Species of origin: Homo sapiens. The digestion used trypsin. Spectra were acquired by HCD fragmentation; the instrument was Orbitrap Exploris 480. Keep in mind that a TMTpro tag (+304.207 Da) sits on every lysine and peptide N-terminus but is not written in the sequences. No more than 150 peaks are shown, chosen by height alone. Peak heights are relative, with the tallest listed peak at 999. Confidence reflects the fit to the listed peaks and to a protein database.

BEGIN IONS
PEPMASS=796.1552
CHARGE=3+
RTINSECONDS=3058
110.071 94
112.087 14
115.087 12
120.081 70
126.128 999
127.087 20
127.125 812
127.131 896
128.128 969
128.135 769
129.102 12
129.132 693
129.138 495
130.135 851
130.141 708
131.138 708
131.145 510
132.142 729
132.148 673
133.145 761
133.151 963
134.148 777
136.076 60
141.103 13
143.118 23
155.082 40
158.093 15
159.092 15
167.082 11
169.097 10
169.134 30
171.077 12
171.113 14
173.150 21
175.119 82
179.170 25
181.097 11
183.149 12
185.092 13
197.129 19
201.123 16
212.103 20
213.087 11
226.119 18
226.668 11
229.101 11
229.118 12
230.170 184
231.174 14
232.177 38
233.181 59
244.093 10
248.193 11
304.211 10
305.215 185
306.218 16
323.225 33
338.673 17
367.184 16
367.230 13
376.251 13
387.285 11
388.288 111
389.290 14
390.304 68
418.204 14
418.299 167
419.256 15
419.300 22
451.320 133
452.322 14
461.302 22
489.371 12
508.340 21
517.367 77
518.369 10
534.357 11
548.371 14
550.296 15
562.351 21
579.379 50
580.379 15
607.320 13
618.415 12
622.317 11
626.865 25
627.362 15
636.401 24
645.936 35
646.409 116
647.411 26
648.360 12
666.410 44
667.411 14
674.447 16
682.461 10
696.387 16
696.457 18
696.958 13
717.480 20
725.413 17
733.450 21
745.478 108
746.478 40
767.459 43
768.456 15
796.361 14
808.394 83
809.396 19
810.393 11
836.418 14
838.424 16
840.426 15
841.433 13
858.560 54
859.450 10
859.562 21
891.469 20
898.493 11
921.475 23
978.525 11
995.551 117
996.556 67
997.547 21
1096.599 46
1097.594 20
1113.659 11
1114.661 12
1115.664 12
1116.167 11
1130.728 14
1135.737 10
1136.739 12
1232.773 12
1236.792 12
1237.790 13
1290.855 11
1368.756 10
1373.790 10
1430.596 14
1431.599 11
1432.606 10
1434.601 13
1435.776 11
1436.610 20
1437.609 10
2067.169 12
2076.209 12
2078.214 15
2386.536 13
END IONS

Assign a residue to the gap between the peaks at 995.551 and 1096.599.
Subtraction gives 101.048, which matches the residue mass of threonine (T) (101.048).

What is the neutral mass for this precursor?
A neutral mass of 2385.444 Da follows from (m/z − 1.00728) × 3.

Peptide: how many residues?
A total of 13 residues.

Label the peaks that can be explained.
y1 +K 451.320 | y2 +Q 579.379 | y3 +S 666.410 | y4 +T 767.459 | y5 +M 898.493 | y6 +P 995.551 | y7 +T 1096.599 | b1 +L 418.299 | b2 +V 517.367 | b3 +E 646.409 | b4 +V 745.478 | b5 +I 858.560 | b6 +K 1290.855 | b6++ 645.936 | b7++ +T 696.457 | y2-NH3 562.351 | y6-NH3 978.525 | a1 390.304 | a2 489.371 | a3 618.415 | a4 717.480 | intact tag 305.215 | tag reporter 126.128 | tag reporter 127.125 | tag reporter 127.131 | tag reporter 128.128 | tag reporter 128.135 | tag reporter 129.132 | tag reporter 129.138 | tag reporter 130.135 | tag reporter 130.141 | tag reporter 131.138 | tag reporter 131.145 | tag reporter 132.142 | tag reporter 132.148 | tag reporter 133.145 | tag reporter 133.151 | tag reporter 134.148 | intact tag isotope 306.218 | b1 isotope 419.300 | y1 isotope 452.322 | b2 isotope 518.369 | y2 isotope 580.379 | b3 isotope 647.411 | y3 isotope 667.411 | b7++ isotope 696.958 | b4 isotope 746.478 | y4 isotope 768.456 | b5 isotope 859.562 | y6 isotope 996.556 | y7 isotope 1097.594

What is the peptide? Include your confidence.
LVEVIKTPMTSQK - 99%

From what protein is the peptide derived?
Hydroxyacyl-coenzyme A dehydrogenase, mitochondrial (HADH, Q16836), residues 180 to 192.